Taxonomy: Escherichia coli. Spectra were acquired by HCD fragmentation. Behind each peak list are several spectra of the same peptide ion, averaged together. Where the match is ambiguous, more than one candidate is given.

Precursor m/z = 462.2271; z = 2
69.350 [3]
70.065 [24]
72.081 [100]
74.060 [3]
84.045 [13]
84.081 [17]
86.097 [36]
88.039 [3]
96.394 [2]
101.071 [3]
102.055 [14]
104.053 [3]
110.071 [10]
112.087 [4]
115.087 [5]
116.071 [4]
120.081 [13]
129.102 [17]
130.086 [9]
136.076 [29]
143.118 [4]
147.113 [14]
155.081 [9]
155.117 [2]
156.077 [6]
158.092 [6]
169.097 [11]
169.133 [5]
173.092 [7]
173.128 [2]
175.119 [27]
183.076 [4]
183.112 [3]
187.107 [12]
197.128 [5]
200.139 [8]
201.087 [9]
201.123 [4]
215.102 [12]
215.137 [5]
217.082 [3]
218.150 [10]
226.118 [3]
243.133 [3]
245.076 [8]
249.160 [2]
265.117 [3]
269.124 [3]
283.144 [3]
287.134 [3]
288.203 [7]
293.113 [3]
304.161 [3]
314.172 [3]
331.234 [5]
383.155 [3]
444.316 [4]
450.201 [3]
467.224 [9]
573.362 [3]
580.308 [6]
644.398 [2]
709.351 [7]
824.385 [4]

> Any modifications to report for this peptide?
Nope.

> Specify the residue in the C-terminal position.
Arginine (R)

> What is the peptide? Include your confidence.
VDELYER
How sure: 0.99

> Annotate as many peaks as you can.
- 175.12: y1 +R
- 304.16: y2 +E
- 467.22: y3 +Y
- 580.31: y4 +L
- 709.35: y5 +E
- 824.39: y6 +D
- 215.10: b2 +VD
- 158.09: y1-NH3
- 287.13: y2-NH3
- 450.20: y3-NH3
- 187.11: a2
- 215.14: int EL-CO
- 217.08: int DE-CO
- 243.13: int EL
- 245.08: int DE
- 265.12: int YE-CO
- 293.11: int YE
- 72.08: imm. V
- 84.05: imm. E-H2O
- 86.10: imm. L/I
- 88.04: imm. D
- 102.06: imm. E
- 112.09: imm. R-NH3
- 136.08: imm. Y

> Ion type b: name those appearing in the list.
b2.